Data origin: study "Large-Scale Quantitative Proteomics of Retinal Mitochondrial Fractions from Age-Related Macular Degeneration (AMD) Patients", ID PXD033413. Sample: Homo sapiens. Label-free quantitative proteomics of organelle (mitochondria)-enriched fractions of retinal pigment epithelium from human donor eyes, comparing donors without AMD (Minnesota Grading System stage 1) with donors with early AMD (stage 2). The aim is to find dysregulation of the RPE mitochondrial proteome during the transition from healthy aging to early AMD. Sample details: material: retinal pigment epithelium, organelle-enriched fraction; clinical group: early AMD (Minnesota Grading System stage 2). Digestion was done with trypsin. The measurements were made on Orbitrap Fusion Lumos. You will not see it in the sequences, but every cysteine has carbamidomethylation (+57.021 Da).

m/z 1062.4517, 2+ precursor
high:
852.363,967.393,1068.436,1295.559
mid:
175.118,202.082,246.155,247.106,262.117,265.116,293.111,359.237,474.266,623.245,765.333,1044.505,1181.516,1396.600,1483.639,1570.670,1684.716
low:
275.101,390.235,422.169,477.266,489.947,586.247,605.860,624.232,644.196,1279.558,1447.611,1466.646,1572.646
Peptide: EYFNSSTNLTDSCMDLAR (almost certain, 99%)
Chemical formula: C87H134N24O34S2
Calculated monoisotopic mass: 2122.8936 Da
Mass error: -2.2 ppm
Explained intensity: 83%
Bonds covered: 15 of 17
Species: Homo sapiens
Measured neutral mass: 2122.889 Da
Peak annotations: y1 +R = 175.118, y2 +A = 246.155, y3 +L = 359.237, y4 +D = 474.266, y6 +CM = 765.333, y7 +S = 852.363, y8 +D = 967.393, y9 +T = 1068.436, y10 +L = 1181.516, y11 +N = 1295.559, y12 +T = 1396.600, y13 +S = 1483.639, y14 +S = 1570.670, y15 +N = 1684.716, b2 +EY = 293.111, b2-H2O = 275.101, b3-H2O = 422.169, b5-H2O = 623.245, a2 = 265.116, int. NS = 202.082, int. FN = 262.117